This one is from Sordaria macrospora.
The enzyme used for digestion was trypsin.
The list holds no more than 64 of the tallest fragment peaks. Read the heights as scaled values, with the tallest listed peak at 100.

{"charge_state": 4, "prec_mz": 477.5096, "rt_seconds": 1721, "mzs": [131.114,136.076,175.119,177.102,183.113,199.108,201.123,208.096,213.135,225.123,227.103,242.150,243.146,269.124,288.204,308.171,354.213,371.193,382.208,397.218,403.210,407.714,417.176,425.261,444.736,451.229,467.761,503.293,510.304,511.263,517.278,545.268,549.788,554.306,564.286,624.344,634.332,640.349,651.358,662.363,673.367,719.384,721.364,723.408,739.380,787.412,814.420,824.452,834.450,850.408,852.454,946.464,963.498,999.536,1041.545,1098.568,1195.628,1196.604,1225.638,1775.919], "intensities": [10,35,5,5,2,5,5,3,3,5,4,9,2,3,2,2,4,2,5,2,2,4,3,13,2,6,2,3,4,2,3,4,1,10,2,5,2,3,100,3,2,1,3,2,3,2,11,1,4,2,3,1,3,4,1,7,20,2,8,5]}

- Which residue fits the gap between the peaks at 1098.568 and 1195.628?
  Spacing 97.060 -> proline (P), residue mass 97.053.

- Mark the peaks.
  - 175.12: y(1)
- 288.20: y(2)
- 425.26: y(3)
- 213.14: y(3) 2+
- 554.31: y(4)
- 651.36: y(5)
- 814.42: y(6)
- 407.71: y(6) 2+
- 1041.55: y(9)
- 1098.57: y(10)
- 549.79: y(10) 2+
- 1195.63: y(11)
- 662.36: y(12) 2+
- 719.38: y(13) 2+
- 242.15: b(2)
- 371.19: b(3)
- 634.33: y(5)-NH3
- 1775.92: y(16)-H2O
- 225.12: b(2)-NH3
- 963.50: b(10)-NH3
- 199.11: int PE-CO
- 227.10: int PE
- 243.15: int NK
- 269.12: int PGGG
- 382.21: int PGGGL
- 397.22: int NKPG
- 545.27: int PGGGLY
- 136.08: immonium Y

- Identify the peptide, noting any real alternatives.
  LQEVNKPGGGLYPEHLR [99%]

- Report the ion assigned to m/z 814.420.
  Ion y(6) is the peak at m/z 814.420: the last 6 residues (YPEHLR), charge 1+.

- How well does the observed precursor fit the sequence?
  The computed m/z is 477.5088; the error is therefore +1.7 ppm.

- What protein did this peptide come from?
  GST C-terminal domain-containing protein (SMACR_05712, A0A8S8ZVB8), residues 151 to 167.